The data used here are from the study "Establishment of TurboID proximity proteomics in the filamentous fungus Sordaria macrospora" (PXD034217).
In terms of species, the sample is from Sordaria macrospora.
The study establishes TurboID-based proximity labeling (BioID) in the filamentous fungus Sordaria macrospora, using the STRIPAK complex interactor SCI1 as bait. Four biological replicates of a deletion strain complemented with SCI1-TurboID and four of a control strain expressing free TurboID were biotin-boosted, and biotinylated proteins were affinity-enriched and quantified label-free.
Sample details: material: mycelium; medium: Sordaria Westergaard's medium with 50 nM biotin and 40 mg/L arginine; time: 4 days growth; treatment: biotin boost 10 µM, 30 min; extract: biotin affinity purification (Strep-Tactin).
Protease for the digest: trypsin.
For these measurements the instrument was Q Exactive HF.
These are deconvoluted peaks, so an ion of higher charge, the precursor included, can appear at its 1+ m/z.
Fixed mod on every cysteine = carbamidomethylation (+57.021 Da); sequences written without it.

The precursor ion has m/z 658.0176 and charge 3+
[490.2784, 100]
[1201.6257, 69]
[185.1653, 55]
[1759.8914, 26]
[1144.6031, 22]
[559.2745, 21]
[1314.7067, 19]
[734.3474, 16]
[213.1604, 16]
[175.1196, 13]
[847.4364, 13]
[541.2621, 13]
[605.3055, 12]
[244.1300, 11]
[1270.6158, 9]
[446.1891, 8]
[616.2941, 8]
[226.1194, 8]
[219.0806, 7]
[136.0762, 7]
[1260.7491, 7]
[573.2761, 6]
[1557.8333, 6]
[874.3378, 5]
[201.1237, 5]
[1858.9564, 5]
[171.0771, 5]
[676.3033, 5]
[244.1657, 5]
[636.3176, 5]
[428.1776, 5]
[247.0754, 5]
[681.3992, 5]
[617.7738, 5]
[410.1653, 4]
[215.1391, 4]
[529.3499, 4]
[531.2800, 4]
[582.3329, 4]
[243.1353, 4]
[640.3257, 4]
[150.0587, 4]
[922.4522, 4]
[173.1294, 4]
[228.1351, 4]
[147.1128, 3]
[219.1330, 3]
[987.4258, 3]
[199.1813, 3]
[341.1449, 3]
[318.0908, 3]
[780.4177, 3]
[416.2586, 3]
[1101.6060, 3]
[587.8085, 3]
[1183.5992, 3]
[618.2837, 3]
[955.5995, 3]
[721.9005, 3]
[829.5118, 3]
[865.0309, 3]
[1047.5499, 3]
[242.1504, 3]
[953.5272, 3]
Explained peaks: [(175.1196, "y1+ +R"), (490.2784, "y4+ +PFA"), (605.3055, "y5+ +D"), (734.3474, "y6+ +E"), (847.4364, "y7+ +L"), (1047.5499, "y9+ +SL"), (1144.6031, "y10+ +P"), (1201.6257, "y11+ +G"), (1314.7067, "y12+ +I"), (721.9005, "y13++ +K"), (1557.8333, "y14+ +D"), (1759.8914, "y16+ +SD"), (1858.9564, "y17+ +V"), (213.1604, "b2+ +IV"), (640.3257, "b6-H2O+"), (185.1653, "a2+"), (173.1294, "int(SL-CO)"), (201.1237, "int(SL)"), (215.1391, "int(LE-CO)"), (243.1353, "int(LE)"), (244.1300, "int(DK)"), (446.1891, "int(SDDK)")]
Rank 1: IVSDDKIGPSLLEDPFAR
Conf.: near certain
Mods: none; Monoisotopic mass: 1971.0313 Da; Mass error: -0.2 ppm; Taxon: Sordaria macrospora; Observed mass: 1971.031 Da; Order taken from the database: S3-D4, S10-L11, P15-A17